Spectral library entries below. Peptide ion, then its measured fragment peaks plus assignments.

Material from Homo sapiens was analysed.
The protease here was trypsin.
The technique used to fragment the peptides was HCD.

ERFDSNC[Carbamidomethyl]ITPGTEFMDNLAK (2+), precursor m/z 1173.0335
[
1123.484, 100% [b9]
1222.578, 54% [y11]
1022.435, 39% [b8]
445.277, 38% [y4]
218.150, 30% [y2]
548.248, 29% [b4]
1105.472, 26% [b9-H2O]
1079.463, 20%
994.438, 19% [a8]
778.305, 18%
1005.435, 17%
560.304, 17% [y5]
1164.523, 16% [parent-NH3++]
1323.622, 15% [y12]
1095.486, 15% [a9]
1507.647, 15% [b13]
892.349, 15%
1900.793, 14% [b16]
331.234, 13% [y3]
838.411, 11% [y7]
691.345, 10% [y6]
1164.035, 10% [parent-H2O++]
1130.595, 9%
909.352, 9% [b7]
359.194, 8%
1205.551, 8% [y11-NH3]
1244.568, 8%
385.173, 8% [internal PGTE]
1902.743, 8%
200.139, 8% [y2-H2O]
228.133, 7% [internal NL]
987.458, 7%
1378.586, 7%
1547.750, 6%
1109.573, 6%
1487.684, 6%
1655.696, 6%
532.238, 6% [internal PGTEF]
749.316, 6% [b6]
574.280, 6%
]
How sure: 99%